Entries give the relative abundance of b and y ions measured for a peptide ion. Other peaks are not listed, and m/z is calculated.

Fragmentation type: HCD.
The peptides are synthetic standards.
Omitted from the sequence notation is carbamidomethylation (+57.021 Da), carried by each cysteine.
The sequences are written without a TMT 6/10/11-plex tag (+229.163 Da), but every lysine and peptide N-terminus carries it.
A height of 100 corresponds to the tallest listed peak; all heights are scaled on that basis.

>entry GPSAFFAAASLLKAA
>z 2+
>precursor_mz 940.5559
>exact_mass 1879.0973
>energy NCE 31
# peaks
287.1917 <25> b1
471.2765 <16> b3
518.3500 <37> y3
542.3136 <38> b4
631.4340 <28> y4
689.3820 <38> b5
744.5181 <13> y5
797.4637 <10> y14(2+)
831.5501 <18> y6
836.4504 <23> b6
860.5135 <100> b13(2+)
896.0321 <51> b14(2+)
902.5872 <22> y7
907.4875 <20> b7
973.6243 <20> y8
978.5247 <23> b8
1044.6615 <21> y9
1049.5618 <18> b9
1136.5938 <14> b10
1191.7299 <14> y10
1249.6779 <11> b11
1338.7983 <11> y11
1362.7620 <14> b12
1409.8354 <7> y12

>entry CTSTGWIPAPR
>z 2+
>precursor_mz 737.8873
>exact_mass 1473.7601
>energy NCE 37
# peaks
175.1190 <50> y1
272.1717 <90> y2
343.2088 <7> y3
390.2009 <47> b1
440.2616 <80> y4
491.2485 <13> b2
553.3456 <10> y5
578.2806 <17> b3
679.3282 <20> b4
736.3497 <73> b5
796.4464 <13> y7
897.4941 <13> y8
922.4290 <100> b6
984.5261 <27> y9
1035.5131 <60> b7
1085.5739 <37> y10
1203.6029 <13> b9
1300.6558 <10> b10

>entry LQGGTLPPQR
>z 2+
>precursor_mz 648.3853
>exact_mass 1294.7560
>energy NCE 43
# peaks
175.1190 <100> y1
303.1775 <13> y2
343.2543 <70> b1
400.2303 <18> y3
471.3128 <32> b2
497.2831 <89> y4
528.3343 <11> b3
585.3558 <28> b4
610.3671 <11> y5
686.4034 <100> b5
711.4148 <4> y6
768.4363 <6> y7
799.4875 <47> b6
825.4577 <20> y8
953.5163 <24> y9

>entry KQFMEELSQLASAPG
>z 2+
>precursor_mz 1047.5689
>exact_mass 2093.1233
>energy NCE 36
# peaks
173.0921 <43> y2
244.1292 <4> y3
587.4281 <9> b1
682.8860 <65> b7(2+)
715.4867 <5> b2
726.4020 <61> b8(2+)
790.4313 <100> b9(2+)
846.9734 <37> b10(2+)
862.5551 <5> b3
882.4919 <12> b11(2+)
926.0079 <4> b12(2+)
993.5956 <4> b4
1122.6382 <8> b5
1251.6808 <14> b6
1364.7648 <9> b7
1451.7969 <6> b8
1579.8555 <5> b9

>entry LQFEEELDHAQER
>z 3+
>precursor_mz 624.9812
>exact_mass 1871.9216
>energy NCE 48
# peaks
175.1190 <44> y1
304.1616 <9> y2
320.6617 <11> y5(2+)
343.2543 <71> b1
378.1752 <2> y6(2+)
432.2201 <16> y3
471.3128 <100> b2
503.2572 <41> y4
618.3813 <26> b3
640.3162 <34> y5
747.4238 <24> b4
755.3431 <7> y6
868.4272 <3> y7
876.4664 <12> b5
997.4697 <1> y8
1005.5090 <4> b6
1126.5123 <1> y9
1233.6200 <2> b8

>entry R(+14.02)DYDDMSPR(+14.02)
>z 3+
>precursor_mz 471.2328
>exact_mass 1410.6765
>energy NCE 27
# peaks
189.1346 <11> y1
200.6471 <2> b1(2+)
258.1606 <41> b2(2+)
286.1874 <11> y2
339.6923 <2> b3(2+)
373.2194 <20> y3
397.2057 <91> b4(2+)
454.7192 <100> b5(2+)
504.2599 <51> y4
520.2394 <9> b6(2+)
563.7554 <21> b7(2+)
612.2819 <3> b8(2+)
619.2868 <39> y5
734.3138 <6> y6
897.3771 <10> y7

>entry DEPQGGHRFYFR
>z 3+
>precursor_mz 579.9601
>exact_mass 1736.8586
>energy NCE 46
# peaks
175.1190 <82> y1
322.1874 <13> y2
345.1971 <73> b1
463.2432 <3> y6(2+)
474.2397 <100> b2
475.7301 <3> b7(2+)
485.2507 <14> y3
491.7539 <2> y7(2+)
520.2646 <4> y8(2+)
553.7806 <9> b8(2+)
571.2925 <10> b3
584.2939 <2> y9(2+)
632.3191 <32> y4
632.8203 <14> y10(2+)
697.3416 <3> y11(2+)
699.3511 <11> b4
756.3726 <11> b5
813.3940 <13> b6
950.4529 <5> b7
982.5006 <2> y7

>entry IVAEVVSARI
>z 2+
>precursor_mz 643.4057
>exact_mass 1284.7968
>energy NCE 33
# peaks
132.1019 <2> y1
288.2030 <4> y2
343.2543 <100> b1
359.2401 <5> y3
442.3227 <36> b2
446.2722 <6> y4
513.3598 <14> b3
545.3406 <8> y5
577.8584 <72> b9(2+)
642.4024 <31> b4
644.4090 <31> y6
741.4708 <22> b5
773.4516 <7> y7
840.5392 <16> b6
844.4887 <19> y8
927.5712 <6> b7
943.5571 <38> y9
998.6083 <2> b8

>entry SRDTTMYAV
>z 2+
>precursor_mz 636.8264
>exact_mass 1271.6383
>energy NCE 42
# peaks
118.0863 <40> y1
189.1234 <42> y2
317.2022 <5> b1
345.1926 <12> b4(2+)
352.1867 <3> y3
395.7165 <55> b5(2+)
461.2367 <100> b6(2+)
473.3033 <9> b2
542.7684 <54> b7(2+)
578.2869 <17> b8(2+)
588.3303 <10> b3
689.3780 <4> b4
790.4257 <30> b5
921.4661 <52> b6
1084.5294 <14> b7

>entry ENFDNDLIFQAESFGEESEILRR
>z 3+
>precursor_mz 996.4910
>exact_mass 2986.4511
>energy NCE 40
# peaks
175.1190 <32> y1
279.1977 <3> y4(2+)
331.2201 <8> y2
359.2128 <11> b1
387.2350 <2> y6(2+)
451.7563 <4> y7(2+)
473.2557 <15> b2
516.2776 <2> y8(2+)
557.3882 <3> y4
620.3242 <12> b3
661.8386 <6> y11(2+)
726.3599 <3> y12(2+)
735.3511 <28> b4
773.4628 <5> y6
849.3940 <6> b5
899.4420 <3> y15(2+)
902.5054 <5> y7
964.4210 <100> b6
1012.5260 <6> y17(2+)
1077.5050 <43> b7
1127.0609 <3> y19(2+)
1190.5891 <15> b8
1235.6378 <4> y10
1337.6575 <4> b9

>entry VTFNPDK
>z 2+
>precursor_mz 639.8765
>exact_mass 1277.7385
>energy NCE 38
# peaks
329.2386 <56> b1
376.2757 <100> y1
430.2863 <33> b2
491.3027 <5> y2
577.3547 <20> b3
588.3555 <66> y3
691.3976 <38> b4
702.3984 <19> y4
788.4504 <2> b5
849.4668 <10> y5
903.4774 <18> b6
950.5145 <24> y6